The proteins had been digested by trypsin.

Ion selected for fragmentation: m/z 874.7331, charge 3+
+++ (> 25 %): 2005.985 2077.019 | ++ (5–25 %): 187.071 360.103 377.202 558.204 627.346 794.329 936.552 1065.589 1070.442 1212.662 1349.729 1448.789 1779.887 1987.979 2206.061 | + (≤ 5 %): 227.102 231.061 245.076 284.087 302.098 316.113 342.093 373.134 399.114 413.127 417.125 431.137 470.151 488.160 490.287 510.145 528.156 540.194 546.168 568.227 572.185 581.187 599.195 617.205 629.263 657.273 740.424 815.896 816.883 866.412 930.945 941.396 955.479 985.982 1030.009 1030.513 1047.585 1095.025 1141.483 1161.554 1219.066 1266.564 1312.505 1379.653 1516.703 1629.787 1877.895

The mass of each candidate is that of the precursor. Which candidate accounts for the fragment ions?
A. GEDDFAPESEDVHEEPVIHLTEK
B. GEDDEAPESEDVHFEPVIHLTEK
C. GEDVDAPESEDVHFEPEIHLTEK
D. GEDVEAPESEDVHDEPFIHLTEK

Candidate B: GEDDEAPESEDVHFEPVIHLTEK.

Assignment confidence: 99%
Identified fragments:
b2 187.071
int PE 227.102
int DD 231.061
int ED 245.076
b3-H2O 284.087
b3 302.098
int DEA 316.113
int EDD-H2O 342.093
int EDD 360.103
y3 377.202
b4-H2O 399.114
b4 417.125
y4 490.287
b5-H2O 528.156
b5 546.168
int PESED 558.204
b6-H2O 599.195
b6 617.205
y5 627.346
int PESEDV 657.273
y6 740.424
y8 936.552
y18-H2O 2+ 1030.009
y18-H2O 2+ 13C 1030.513
y9-H2O 1047.585
y9 1065.589
y19-NH3 2+ 1095.025
y10 1212.662
y11 1349.729
y12 1448.789
y15 1779.887
y17-H2O 1987.979
y17 2005.985
y18 2077.019
y19 2206.061